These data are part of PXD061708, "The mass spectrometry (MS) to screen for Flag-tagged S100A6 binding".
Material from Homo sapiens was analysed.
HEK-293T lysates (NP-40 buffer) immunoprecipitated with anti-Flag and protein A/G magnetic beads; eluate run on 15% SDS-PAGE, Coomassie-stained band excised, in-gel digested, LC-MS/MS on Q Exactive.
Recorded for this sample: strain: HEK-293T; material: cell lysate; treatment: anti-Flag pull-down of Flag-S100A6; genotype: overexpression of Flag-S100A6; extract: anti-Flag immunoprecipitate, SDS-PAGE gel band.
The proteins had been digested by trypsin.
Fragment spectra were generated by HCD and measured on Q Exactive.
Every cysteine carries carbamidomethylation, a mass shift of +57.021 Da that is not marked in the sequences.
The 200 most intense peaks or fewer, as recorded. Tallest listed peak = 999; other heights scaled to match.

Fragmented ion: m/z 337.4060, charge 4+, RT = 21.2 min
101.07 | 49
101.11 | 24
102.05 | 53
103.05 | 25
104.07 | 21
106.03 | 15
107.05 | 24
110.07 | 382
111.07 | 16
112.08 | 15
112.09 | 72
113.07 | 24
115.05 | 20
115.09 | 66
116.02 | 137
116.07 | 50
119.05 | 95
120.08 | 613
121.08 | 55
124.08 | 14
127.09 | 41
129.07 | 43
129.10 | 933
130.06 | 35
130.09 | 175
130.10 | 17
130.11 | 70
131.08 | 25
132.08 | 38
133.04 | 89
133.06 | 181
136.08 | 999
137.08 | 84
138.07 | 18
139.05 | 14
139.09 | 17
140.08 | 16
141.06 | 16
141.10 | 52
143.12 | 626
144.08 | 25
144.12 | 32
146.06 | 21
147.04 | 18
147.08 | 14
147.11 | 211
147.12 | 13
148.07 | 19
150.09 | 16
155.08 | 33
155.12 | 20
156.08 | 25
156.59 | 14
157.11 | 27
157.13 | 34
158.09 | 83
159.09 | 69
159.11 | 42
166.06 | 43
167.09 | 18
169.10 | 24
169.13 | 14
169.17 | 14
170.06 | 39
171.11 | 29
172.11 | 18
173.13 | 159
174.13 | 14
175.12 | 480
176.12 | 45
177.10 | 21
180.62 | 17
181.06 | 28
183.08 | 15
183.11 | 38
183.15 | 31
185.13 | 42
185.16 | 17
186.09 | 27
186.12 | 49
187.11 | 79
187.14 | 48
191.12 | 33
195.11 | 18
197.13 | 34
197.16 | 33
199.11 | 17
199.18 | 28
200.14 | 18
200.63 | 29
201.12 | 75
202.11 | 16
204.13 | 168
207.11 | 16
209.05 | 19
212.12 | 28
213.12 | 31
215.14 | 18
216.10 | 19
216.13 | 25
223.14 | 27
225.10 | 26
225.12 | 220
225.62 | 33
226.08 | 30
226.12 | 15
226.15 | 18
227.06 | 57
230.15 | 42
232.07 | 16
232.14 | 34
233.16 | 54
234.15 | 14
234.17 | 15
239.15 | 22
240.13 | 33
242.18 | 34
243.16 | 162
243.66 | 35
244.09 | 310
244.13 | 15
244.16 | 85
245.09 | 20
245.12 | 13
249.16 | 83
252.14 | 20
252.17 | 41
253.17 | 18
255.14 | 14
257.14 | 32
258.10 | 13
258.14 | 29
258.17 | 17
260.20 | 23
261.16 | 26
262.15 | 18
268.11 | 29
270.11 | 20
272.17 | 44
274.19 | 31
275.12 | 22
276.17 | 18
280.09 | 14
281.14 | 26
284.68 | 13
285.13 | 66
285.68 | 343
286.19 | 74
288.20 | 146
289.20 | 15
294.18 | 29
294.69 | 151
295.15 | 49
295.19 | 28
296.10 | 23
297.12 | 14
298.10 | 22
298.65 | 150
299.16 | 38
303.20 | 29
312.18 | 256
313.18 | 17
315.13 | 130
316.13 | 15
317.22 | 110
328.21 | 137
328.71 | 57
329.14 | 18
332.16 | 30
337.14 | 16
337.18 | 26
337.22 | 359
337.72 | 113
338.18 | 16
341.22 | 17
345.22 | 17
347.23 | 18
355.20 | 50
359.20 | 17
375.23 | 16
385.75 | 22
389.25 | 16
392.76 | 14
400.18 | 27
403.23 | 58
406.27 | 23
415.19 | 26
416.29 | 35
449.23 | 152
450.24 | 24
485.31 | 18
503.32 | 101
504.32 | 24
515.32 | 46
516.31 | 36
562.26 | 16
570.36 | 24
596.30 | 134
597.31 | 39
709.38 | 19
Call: DQACYIFHHR - very high, 99%
Modified residues: only the fixed ones | Molecular formula: C59H83N19O16S | Monoisotopic mass: 1345.5986 Da | Error: -2.7 ppm | Bond coverage: 7 of 9 | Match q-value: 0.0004 | Order taken from the database: D1-Q2, C4-Y5
Peaks accounted for: 175.12 [y1] | 312.18 [y2] | 156.59 [y2²⁺] | 449.23 [y3] | 225.12 [y3²⁺] | 596.30 [y4] | 298.65 [y4²⁺] | 709.38 [y5] | 355.20 [y5²⁺] | 244.09 [b2] | 315.13 [b3] | 157.11 [y1-H2O] | 158.09 [y1-NH3] | 295.15 [y2-NH3] | 226.08 [b2-H2O] | 227.06 [b2-NH3] | 297.12 [b3-H2O] | 298.10 [b3-NH3] | 216.10 [a2] | 101.07 [Imm-Q] | 110.07 [Imm-H] | 112.09 [Imm-R-NH3] | 120.08 [Imm-F] | 133.04 [Imm-C(cam)] | 136.08 [Imm-Y] | 111.07 [Imm-H 13C] | 121.08 [Imm-F 13C] | 137.08 [Imm-Y 13C] | 176.12 [y1 13C] | 225.62 [y3²⁺ 13C] | 245.09 [b2 13C] | 299.16 [y4²⁺ 13C] | 313.18 [y2 13C] | 316.13 [b3 13C] | 450.24 [y3 13C] | 597.31 [y4 13C]